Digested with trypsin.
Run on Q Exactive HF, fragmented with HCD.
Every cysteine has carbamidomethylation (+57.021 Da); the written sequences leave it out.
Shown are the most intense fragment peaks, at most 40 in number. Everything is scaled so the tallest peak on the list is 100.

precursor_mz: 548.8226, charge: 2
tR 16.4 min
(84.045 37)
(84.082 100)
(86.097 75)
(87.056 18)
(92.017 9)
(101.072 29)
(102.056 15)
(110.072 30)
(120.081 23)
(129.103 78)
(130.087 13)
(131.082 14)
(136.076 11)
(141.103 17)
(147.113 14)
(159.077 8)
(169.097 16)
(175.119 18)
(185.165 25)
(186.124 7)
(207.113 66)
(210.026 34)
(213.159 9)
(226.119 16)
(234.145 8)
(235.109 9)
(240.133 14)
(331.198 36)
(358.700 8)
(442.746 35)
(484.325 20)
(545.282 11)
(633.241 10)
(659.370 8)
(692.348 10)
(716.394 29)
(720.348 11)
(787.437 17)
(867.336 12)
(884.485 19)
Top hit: LVPAGPADKTK
Estimated confidence: 0.99
Could also be: none close
Modified residues: none; Elemental formula: C49H85N13O15; Monoisotopic mass: 1095.6288 Da; Precursor mass error: +1.7 ppm; Matched intensity: 48%; Measured neutral mass: 1095.631 Da; Stretches of unproven order: L1-V2, P6-T10
Annotation: 147.113 (y1); 659.370 (y6); 716.394 (y7); 358.700 (y7++); 787.437 (y8); 884.485 (y9); 442.746 (y9++); 213.159 (b2); 129.103 (y1-H2O); 130.087 (y1-NH3); 185.165 (a2); 226.119 (internal-PAG); 84.082 (Imm-K-NH3); 86.097 (Imm-L/I)